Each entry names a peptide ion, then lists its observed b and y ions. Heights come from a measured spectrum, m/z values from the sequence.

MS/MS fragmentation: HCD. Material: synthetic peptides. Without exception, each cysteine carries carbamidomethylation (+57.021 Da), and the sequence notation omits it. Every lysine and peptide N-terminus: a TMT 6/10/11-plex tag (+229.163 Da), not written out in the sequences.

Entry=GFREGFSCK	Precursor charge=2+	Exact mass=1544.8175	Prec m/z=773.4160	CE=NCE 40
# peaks
287.192/51.2 = b1,
376.276/100.0 = y1,
434.260/41.5 = b2,
536.306/41.5 = y2,
556.790/12.2 = y7 2+,
590.361/73.2 = b3,
623.338/58.5 = y3,
719.404/39.0 = b4,
770.407/19.5 = y4,
827.428/70.8 = y5,
923.494/14.6 = b6,
956.471/51.2 = y6,
1010.526/24.4 = b7,
1170.556/29.3 = b8
END

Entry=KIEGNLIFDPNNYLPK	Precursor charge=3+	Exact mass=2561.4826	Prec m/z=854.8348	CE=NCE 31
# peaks
237.168/1.0 = y2 2+,
376.276/9.0 = y1,
415.281/4.0 = b3 2+,
473.328/100.0 = y2,
500.813/17.0 = b5 2+,
537.811/11.0 = y7 2+,
557.355/51.0 = b6 2+,
586.413/21.0 = y3,
587.428/6.0 = b1,
595.324/1.0 = y8 2+,
613.897/49.0 = b7 2+,
687.431/14.0 = b8 2+,
700.512/2.0 = b2,
744.945/91.0 = b9 2+,
749.476/9.0 = y4,
793.471/2.0 = b10 2+,
829.555/2.0 = b3,
850.493/5.0 = b11 2+,
863.519/6.0 = y5,
907.514/7.0 = b12 2+,
977.562/3.0 = y6,
988.538/3.0 = y15 2+,
989.046/6.0 = b13 2+,
1000.619/3.0 = b5,
1045.588/2.0 = b14 2+,
1074.615/17.0 = y7,
1113.703/5.0 = b6,
1189.641/3.0 = y8,
1226.787/6.0 = b7,
1336.710/3.0 = y9,
1373.856/3.0 = b8,
1488.883/7.0 = b9
END

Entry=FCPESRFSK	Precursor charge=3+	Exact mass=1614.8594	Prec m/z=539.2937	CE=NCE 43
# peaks
305.692/1.0 = y3 2+,
376.276/37.0 = y1,
377.239/54.0 = b1,
383.742/5.0 = y4 2+,
427.258/86.0 = y5 2+,
463.308/69.0 = y2,
503.753/13.0 = b6 2+,
537.269/100.0 = b2,
540.306/13.0 = y7 2+,
610.376/54.0 = y3,
620.321/17.0 = y8 2+,
634.322/3.0 = b3,
763.365/24.0 = b4,
850.397/7.0 = b5,
853.509/2.0 = y5,
1079.605/5.0 = y7,
1239.635/1.0 = y8
END

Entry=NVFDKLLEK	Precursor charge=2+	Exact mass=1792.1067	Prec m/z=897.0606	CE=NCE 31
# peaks
344.213/15.0 = b1,
376.276/36.0 = y1,
443.282/14.0 = b2,
505.318/15.0 = y2,
531.821/3.0 = b5 2+,
544.876/100.0 = y5 2+,
588.363/4.0 = b6 2+,
590.350/8.0 = b3,
602.389/5.0 = y6 2+,
618.402/16.0 = y3,
644.905/5.0 = b7 2+,
675.924/5.0 = y7 2+,
705.377/47.0 = b4,
709.426/18.0 = b8 2+,
725.458/11.0 = y8 2+,
731.486/9.0 = y4,
1062.635/12.0 = b5,
1088.744/52.0 = y5,
1175.719/13.0 = b6,
1203.771/10.0 = y6,
1288.803/14.0 = b7,
1350.840/18.0 = y7,
1417.846/23.0 = b8,
1449.908/5.0 = y8
END

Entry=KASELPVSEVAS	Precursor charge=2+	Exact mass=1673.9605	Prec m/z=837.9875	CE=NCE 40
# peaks
106.050/1.8 = y1,
177.087/8.8 = y2,
542.842/100.0 = b6 2+,
587.428/22.8 = b1,
592.376/75.4 = b7 2+,
635.892/43.9 = b8 2+,
658.465/12.3 = b2,
700.414/22.8 = b9 2+,
745.497/10.5 = b3,
874.540/70.2 = b4,
987.624/52.7 = b5,
1084.677/3.5 = b6,
1183.745/3.5 = b7,
1270.777/1.8 = b8,
1399.820/1.8 = b9
END

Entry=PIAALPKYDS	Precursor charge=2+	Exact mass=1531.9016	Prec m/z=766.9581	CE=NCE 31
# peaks
440.307/32.0 = b2,
511.344/30.0 = b3,
575.392/16.0 = b7 2+,
582.381/39.0 = b4,
656.923/9.0 = b8 2+,
695.465/59.0 = b5,
714.437/100.0 = b9 2+,
741.398/2.0 = y4,
838.451/76.0 = y5,
951.535/14.0 = y6,
1022.572/16.0 = y7,
1093.609/18.0 = y8,
1206.693/4.0 = y9
END

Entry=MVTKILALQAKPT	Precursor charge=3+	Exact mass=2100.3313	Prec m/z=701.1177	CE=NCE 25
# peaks
217.118/29.4 = y2,
361.211/11.8 = b1,
459.796/11.8 = b4 2+,
460.279/11.8 = b2,
516.338/35.3 = b5 2+,
572.880/88.2 = b6 2+,
574.376/35.3 = y3,
608.399/88.2 = b7 2+,
645.413/47.1 = y4,
664.941/100.0 = b8 2+,
728.970/82.3 = b9 2+,
764.488/47.1 = b10 2+,
773.472/29.4 = y5,
871.071/11.8 = y12 2+,
886.556/17.6 = y6,
943.117/17.6 = b11 2+,
957.593/17.6 = y7,
1070.677/5.9 = y8
END

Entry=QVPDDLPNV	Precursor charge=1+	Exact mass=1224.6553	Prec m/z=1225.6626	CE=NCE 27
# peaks
329.182/15.0 = y3,
358.229/22.0 = b1,
457.297/70.0 = b2,
554.350/1.0 = b3,
669.377/24.0 = b4,
769.373/24.0 = y7,
784.404/100.0 = b5,
868.441/10.0 = y8,
897.488/84.0 = b6,
994.541/3.0 = b7,
1108.584/6.0 = b8
END

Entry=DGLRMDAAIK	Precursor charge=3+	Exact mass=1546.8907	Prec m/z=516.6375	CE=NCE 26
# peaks
376.276/2.0 = y1,
459.239/8.0 = b6 2+,
489.360/1.0 = y2,
517.305/100.0 = y7 2+,
602.358/1.0 = y9 2+,
631.434/4.0 = y4
END

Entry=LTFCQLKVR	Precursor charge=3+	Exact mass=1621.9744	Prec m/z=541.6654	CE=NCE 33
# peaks
175.119/100.0 = y1,
274.187/9.0 = y2,
316.226/6.0 = y3 2+,
343.254/29.0 = b1,
372.768/10.0 = y4 2+,
444.302/28.0 = b2,
590.347/21.0 = y7 2+,
591.370/44.0 = b3,
631.445/7.0 = y3,
640.871/68.0 = y8 2+,
675.404/79.0 = b7 2+,
724.939/52.0 = b8 2+,
744.529/2.0 = y4,
751.401/13.0 = b4,
879.460/16.0 = b5
END

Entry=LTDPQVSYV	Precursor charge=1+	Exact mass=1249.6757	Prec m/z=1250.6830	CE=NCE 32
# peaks
343.254/12.0 = b1,
444.302/8.0 = b2,
559.329/100.0 = b3,
656.382/3.0 = b4,
692.361/4.0 = y6,
784.440/23.0 = b5,
883.509/14.0 = b6,
970.541/9.0 = b7,
1133.604/4.0 = b8
END

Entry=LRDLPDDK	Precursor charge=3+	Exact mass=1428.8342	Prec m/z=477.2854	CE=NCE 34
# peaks
250.181/7.0 = b2 2+,
307.695/100.0 = b3 2+,
343.254/4.0 = b1,
352.195/42.0 = y4 2+,
364.237/14.0 = b4 2+,
376.276/44.0 = y1,
408.737/1.0 = y5 2+,
412.763/6.0 = b5 2+,
470.277/92.0 = b6 2+,
491.303/54.0 = y2,
527.790/43.0 = b7 2+,
544.301/2.0 = y7 2+,
606.330/26.0 = y3,
614.382/8.0 = b3,
703.382/31.0 = y4,
727.466/2.0 = b4,
816.466/12.0 = y5,
939.546/1.0 = b6,
1054.573/1.0 = b7
END

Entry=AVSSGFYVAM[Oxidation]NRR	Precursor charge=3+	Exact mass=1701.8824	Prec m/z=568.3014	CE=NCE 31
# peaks
175.119/42.8 = y1,
301.207/14.3 = b1,
631.361/71.4 = b5,
764.893/14.3 = b12 2+,
778.430/100.0 = b6,
941.493/57.1 = b7
END